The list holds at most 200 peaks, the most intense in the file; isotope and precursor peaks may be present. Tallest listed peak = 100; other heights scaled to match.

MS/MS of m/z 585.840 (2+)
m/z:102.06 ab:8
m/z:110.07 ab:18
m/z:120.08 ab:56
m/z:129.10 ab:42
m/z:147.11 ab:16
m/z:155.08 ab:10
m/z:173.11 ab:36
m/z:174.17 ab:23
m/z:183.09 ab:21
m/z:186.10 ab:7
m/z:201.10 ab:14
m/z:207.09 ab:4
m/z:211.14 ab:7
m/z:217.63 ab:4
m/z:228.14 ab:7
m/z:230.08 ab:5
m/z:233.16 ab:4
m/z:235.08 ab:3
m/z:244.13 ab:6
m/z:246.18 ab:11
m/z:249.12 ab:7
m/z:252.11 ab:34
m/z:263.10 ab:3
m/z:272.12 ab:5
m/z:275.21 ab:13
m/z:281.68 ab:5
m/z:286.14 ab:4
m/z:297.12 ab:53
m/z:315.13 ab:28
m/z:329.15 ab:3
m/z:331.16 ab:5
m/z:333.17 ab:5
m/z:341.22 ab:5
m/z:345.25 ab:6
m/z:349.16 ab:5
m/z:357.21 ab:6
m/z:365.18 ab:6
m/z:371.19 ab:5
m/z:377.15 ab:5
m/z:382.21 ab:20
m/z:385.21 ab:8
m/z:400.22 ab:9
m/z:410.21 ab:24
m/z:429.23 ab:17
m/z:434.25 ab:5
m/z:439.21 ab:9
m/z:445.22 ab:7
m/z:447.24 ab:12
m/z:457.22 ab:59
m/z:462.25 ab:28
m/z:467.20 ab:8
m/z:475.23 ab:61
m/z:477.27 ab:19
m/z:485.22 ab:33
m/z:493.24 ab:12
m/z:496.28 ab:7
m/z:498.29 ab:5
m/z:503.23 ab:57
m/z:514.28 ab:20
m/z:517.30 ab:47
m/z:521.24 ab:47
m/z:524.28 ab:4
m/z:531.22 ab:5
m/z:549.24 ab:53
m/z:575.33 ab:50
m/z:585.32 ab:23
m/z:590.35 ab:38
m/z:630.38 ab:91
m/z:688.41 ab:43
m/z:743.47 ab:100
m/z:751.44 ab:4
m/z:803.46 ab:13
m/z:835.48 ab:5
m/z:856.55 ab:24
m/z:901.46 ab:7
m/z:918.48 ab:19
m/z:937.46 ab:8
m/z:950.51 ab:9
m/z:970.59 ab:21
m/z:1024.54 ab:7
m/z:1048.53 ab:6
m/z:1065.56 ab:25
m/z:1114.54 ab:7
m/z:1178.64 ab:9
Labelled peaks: 147.11 = y1+ | 246.18 = y2+ | 345.25 = y3+ | 517.30 = y5+ | 630.38 = y6+ | 743.47 = y7+ | 856.55 = y8+ | 970.59 = y9+ | 315.13 = b3+ | 129.10 = y1-H2O+ | 297.12 = b3-H2O+ | 410.21 = b4-H2O+ | 102.06 = a1+ | 272.12 = int GDV | 286.14 = int LGD | 341.22 = int NLL | 371.19 = int GDVV | 385.21 = int LGDV
Rank 1: EANLLLGDVVK, probability 99%
Modifications: none
Calculated monoisotopic mass: 1169.6656 Da
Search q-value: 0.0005
Precursor neutral mass: 1169.665 Da

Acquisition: The proteins were cleaved with trypsin.